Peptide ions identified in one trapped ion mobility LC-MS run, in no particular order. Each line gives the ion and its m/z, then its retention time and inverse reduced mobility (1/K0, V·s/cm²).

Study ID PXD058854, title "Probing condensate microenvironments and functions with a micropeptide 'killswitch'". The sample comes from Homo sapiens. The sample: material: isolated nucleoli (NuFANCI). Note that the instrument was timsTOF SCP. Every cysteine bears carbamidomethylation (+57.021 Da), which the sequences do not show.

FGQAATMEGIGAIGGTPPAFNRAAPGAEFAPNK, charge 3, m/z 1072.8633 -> 1/K0 1.069, RT 44.7 min
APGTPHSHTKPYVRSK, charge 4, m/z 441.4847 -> 1/K0 0.699, RT 10.7 min
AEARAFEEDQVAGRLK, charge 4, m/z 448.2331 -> 1/K0 0.742, RT 23.3 min
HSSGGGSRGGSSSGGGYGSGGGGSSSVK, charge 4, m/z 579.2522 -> 1/K0 0.889, RT 10.7 min
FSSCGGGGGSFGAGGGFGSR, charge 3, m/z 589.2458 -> 1/K0 0.875, RT 27.0 min
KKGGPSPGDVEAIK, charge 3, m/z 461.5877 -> 1/K0 0.778, RT 15.7 min
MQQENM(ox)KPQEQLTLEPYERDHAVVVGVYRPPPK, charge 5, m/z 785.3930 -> 1/K0 0.999, RT 33.8 min
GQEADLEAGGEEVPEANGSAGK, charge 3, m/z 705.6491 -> 1/K0 0.934, RT 23.5 min
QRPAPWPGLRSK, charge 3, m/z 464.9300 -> 1/K0 0.799, RT 20.9 min
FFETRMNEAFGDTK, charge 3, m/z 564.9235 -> 1/K0 0.802, RT 33.2 min
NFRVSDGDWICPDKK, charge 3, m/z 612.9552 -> 1/K0 0.859, RT 30.6 min
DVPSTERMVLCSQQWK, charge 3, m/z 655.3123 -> 1/K0 0.889, RT 36.8 min
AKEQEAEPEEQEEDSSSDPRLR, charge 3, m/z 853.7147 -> 1/K0 1.017, RT 15.1 min
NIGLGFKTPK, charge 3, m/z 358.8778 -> 1/K0 0.733, RT 28.0 min
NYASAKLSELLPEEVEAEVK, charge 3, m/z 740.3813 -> 1/K0 0.995, RT 46.1 min
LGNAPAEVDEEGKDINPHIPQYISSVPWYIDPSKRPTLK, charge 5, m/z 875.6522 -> 1/K0 1.036, RT 46.7 min
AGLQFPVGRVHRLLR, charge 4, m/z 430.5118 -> 1/K0 0.703, RT 34.2 min
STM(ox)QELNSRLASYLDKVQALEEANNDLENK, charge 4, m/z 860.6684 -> 1/K0 1.044, RT 48.9 min
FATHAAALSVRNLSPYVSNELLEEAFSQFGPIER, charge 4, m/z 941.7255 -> 1/K0 0.939, RT 61.1 min
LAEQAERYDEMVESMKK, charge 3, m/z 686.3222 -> 1/K0 0.921, RT 30.2 min
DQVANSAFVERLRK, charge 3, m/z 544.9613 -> 1/K0 0.773, RT 26.5 min
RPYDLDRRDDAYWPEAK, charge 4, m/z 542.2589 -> 1/K0 0.805, RT 26.8 min
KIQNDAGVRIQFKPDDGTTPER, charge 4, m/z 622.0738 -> 1/K0 0.869, RT 25.4 min
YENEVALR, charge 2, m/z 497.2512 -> 1/K0 0.853, RT 19.4 min
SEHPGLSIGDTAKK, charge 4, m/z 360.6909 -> 1/K0 0.685, RT 16.4 min